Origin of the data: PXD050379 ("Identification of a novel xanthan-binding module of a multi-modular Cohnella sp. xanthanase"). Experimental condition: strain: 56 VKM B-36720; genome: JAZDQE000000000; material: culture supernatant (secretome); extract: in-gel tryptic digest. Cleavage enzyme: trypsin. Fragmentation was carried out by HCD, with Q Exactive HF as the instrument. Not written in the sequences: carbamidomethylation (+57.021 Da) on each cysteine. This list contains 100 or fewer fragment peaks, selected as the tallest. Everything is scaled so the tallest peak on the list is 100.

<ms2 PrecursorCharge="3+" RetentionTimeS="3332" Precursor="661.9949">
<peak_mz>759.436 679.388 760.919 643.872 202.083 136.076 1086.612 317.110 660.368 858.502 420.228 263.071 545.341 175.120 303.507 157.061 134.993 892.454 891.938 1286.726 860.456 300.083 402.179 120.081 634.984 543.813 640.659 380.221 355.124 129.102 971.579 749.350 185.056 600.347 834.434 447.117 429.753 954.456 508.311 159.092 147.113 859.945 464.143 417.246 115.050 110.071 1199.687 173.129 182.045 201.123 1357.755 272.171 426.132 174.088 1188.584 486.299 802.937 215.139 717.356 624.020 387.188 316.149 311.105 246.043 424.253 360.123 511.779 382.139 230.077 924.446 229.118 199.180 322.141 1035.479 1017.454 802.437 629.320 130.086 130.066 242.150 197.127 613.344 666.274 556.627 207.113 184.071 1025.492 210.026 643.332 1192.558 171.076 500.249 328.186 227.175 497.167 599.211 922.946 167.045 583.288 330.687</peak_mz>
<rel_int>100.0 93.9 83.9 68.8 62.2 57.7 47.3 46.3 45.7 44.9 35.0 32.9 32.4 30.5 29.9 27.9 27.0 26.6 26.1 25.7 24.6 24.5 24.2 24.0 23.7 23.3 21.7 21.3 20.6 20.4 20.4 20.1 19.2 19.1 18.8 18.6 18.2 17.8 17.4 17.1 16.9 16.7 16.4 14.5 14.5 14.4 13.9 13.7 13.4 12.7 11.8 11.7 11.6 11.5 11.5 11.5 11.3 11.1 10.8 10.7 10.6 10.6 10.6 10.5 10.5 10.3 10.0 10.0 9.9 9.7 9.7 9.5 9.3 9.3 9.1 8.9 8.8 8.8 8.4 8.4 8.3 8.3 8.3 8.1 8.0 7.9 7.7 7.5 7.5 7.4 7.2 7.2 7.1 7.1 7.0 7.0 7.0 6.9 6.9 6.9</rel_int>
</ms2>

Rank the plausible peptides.
SNDM[Oxidation]YASIDLVVDKLER (confidence 0.99)

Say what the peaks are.
- y6, 759.436
- y12++, 679.388
- y13++, 760.919
- y11++, 643.872
- b2, 202.083
- imm. Y, 136.076
- y9, 1086.612
- b3, 317.110
- y5, 660.368
- y7, 858.502
- DM[Oxidation] internal, 263.071
- y4, 545.341
- y1, 175.120
- y15++, 891.938
- y11, 1286.726
- b3-NH3, 300.083
- y9++, 543.813
- precursor-CH4SO+++, 640.659
- y6++, 380.221
- y8, 971.579
- b2-NH3, 185.056
- y10++, 600.347
- y14++, 834.434
- b4-NH3, 447.117
- y7++, 429.753
- y15-CH4SO++, 859.945
- b4, 464.143
- y3, 417.246
- y10, 1199.687
- SI-CO internal, 173.129
- SI internal, 201.123
- y12, 1357.755
- DM[Oxidation]Y internal, 426.132
- a2, 174.088
- y8++, 486.299
- y14-CH4SO++ isotope, 802.937
- ASID internal, 387.188
- SID internal, 316.149
- M[Oxidation]Y internal, 311.105
- M[Oxidation]YA internal, 382.139
- ND internal, 230.077
- ID internal, 229.118
- YAS internal, 322.141
- y14-CH4SO++, 802.437
- y14+++, 556.627
- b2-H2O, 184.071
- y5-NH3, 643.332
- DLV internal, 328.186
- DM[Oxidation]YA internal, 497.167
- y5++, 330.687